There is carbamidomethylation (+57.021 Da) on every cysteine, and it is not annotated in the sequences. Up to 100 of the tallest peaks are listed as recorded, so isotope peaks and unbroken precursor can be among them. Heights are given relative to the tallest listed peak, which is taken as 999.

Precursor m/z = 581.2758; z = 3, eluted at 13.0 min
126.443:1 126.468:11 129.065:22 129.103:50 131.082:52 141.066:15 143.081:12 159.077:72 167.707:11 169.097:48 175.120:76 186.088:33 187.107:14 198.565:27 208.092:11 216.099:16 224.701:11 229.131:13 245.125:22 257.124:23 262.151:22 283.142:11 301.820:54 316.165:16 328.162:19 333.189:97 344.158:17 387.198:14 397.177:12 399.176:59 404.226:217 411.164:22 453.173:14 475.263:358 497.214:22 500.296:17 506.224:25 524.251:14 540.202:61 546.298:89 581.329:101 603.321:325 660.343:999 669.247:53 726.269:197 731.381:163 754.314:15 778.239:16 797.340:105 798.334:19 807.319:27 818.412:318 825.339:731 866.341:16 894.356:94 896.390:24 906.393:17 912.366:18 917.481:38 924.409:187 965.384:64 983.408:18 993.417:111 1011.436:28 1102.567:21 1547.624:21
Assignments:
- int AG, 129.065
- int SA-CO, 131.082
- int SA-H2O, 141.066
- int AA, 143.081
- int SA, 159.077
- int VS-H2O, 169.097
- y1, 175.120
- int AGG, 186.088
- int VS, 187.107
- int SAG, 216.099
- y5-H2O 2+, 229.131
- y2-NH3, 245.125
- int AGGA, 257.124
- y2, 262.151
- y3-NH3, 316.165
- y3, 333.189
- y4-NH3, 387.198
- y4, 404.226
- b4, 411.164
- int GEHE, 453.173
- y5, 475.263
- b10-H2O 2+, 497.214
- b10 2+, 506.224
- b5, 540.202
- y6, 546.298
- y7, 603.321
- y8, 660.343
- b6, 669.247
- b7, 726.269
- y9, 731.381
- a8, 797.340
- y10, 818.412
- b8, 825.339
- b9-H2O, 906.393
- y11, 917.481
- b9, 924.409
- b10, 1011.436
First choice: SGEHEEGVVSAGGAAAASR
ID confidence: confident
Bond coverage: 15 of 18; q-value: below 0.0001; Source protein: VanZ-like domain-containing protein (SMACR_08744, A0A8S8ZW91); Taxon: Sordaria macrospora; Measured neutral mass: 1740.806 Da

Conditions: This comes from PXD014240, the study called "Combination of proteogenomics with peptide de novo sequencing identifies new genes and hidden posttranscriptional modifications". Sample origin: Sordaria macrospora. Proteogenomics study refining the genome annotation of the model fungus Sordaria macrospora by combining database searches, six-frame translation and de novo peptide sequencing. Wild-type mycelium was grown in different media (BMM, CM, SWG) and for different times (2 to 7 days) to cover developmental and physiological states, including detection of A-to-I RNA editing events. Experimental condition: strain: R19027 (wild type); genotype: wild type; genome: PRJNA391581; material: mycelium; time: 7 days; medium: BMM liquid medium; method: trypsin digestion, pH 8. Cleavage enzyme: trypsin.